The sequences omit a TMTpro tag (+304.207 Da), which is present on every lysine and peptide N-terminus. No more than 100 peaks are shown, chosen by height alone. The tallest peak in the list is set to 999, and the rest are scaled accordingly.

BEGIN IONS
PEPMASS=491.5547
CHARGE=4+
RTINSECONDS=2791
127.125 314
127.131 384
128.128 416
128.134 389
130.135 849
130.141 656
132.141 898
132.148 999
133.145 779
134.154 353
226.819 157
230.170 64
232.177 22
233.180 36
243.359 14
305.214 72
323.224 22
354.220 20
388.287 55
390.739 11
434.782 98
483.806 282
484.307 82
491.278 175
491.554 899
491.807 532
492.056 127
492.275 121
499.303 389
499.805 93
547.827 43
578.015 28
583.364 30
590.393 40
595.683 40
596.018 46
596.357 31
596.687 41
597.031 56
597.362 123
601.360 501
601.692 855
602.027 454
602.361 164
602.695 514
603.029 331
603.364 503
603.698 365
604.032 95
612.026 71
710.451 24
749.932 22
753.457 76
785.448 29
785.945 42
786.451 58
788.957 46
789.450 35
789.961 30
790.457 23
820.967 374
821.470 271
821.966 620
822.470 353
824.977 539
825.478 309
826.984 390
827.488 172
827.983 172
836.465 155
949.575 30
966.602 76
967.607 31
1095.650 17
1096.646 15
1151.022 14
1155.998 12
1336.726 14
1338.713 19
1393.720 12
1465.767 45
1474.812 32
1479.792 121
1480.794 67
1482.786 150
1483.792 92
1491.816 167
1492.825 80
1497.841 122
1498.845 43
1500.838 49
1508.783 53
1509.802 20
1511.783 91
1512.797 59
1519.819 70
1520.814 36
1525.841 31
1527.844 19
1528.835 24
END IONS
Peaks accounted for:
| m/z | ion |
|---|---|
| 132.15 | reporter |
| 491.55 | parent++++ |
| 132.14 | reporter |
| 130.14 | reporter |
| 133.15 | reporter |
| 130.14 | reporter |
| 491.81 | parent++++ 13C |
| 128.13 | reporter |
| 128.13 | reporter |
| 499.30 | b3++ |
| 127.13 | reporter |
| 134.15 | reporter |
| 127.13 | reporter |
| 483.81 | y5++ |
| 492.06 | parent++++ 13C2 |
| 597.36 | b5++ |
| 434.78 | b2++ |
| 499.81 | b3++ 13C |
| 484.31 | y5++ 13C |
| 753.46 | y3-NH3 |
| 966.60 | y5 |
| 305.21 | intact tag |
| 597.03 | b7+++ |
| 547.83 | b4++ |
| 590.39 | y2-NH3 |
| 967.61 | y5 13C |
| 949.58 | y5-NH3 |
| 1095.65 | y6 |
| 1096.65 | y6 13C |
First choice: MKEPVYKR
P(correct): 99%
Runners-up: none found
Modifications: only the fixed ones
Theoretical neutral mass: 1962.1906 Da
Matched intensity: 48%
Cleavages seen: 5 of 7
Protein: Uridylate kinase (pyrH, Q6MGY5)
Neutral mass: 1962.190 Da
Residues whose order the peaks leave open: M1-K2, Y6-K7

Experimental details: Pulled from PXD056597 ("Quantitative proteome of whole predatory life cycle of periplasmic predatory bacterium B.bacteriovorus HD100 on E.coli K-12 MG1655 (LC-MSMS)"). This one is from Bdellovibrio bacteriovorus HD100. Experimental condition: strain: HD100 and K-12 MG1655; material: cell pellet; genotype: wild type; medium: Ca/HEPES buffer. The proteins were cleaved with trypsin. For these measurements the instrument was Orbitrap Fusion Lumos.